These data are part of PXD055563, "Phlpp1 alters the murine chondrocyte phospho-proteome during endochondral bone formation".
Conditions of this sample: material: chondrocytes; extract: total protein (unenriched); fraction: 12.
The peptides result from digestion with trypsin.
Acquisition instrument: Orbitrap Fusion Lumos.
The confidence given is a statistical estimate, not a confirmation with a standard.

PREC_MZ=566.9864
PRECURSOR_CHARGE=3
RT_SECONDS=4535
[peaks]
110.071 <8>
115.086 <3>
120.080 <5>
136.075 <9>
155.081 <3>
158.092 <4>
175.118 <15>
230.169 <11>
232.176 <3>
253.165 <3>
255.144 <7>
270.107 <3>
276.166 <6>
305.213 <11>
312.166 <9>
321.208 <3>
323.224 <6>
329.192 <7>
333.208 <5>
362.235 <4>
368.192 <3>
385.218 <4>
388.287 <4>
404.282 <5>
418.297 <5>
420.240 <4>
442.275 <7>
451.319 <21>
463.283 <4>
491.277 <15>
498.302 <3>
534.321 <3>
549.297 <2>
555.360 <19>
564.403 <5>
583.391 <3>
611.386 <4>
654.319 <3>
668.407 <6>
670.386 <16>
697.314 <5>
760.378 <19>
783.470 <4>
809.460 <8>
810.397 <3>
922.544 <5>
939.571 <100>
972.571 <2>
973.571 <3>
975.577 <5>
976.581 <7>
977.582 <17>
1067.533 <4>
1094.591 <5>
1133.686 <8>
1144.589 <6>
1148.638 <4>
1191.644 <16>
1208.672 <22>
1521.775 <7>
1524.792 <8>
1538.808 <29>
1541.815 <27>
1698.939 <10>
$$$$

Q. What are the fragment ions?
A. 175.118 = y1, 329.192 = y3, 442.275 = y4, 555.360 = y5, 670.386 = y6, 939.571 = y8, 1208.672 = y11, 362.235 = b1, 491.277 = b2, 760.378 = b5, 1144.589 = b8, 158.092 = y1-NH3, 255.144 = y2-NH3, 312.166 = y3-NH3, 809.460 = y7-NH3, 922.544 = y8-NH3, 1094.591 = y10-NH3, 1191.644 = y11-NH3, 463.283 = a2, 1698.939 = prec, 155.081 = int(PG), 270.107 = int(PGD), 385.218 = int(DIR), 498.302 = int(IRDI), 654.319 = int(PGDIRD), 305.213 = whole tag

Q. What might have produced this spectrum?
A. [+304.2071]-GEPGDIRDIIGPR
Est. probability: 99%

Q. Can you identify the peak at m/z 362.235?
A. For m/z 362.235, the assignment is b1: the first residue (G), charge 1+.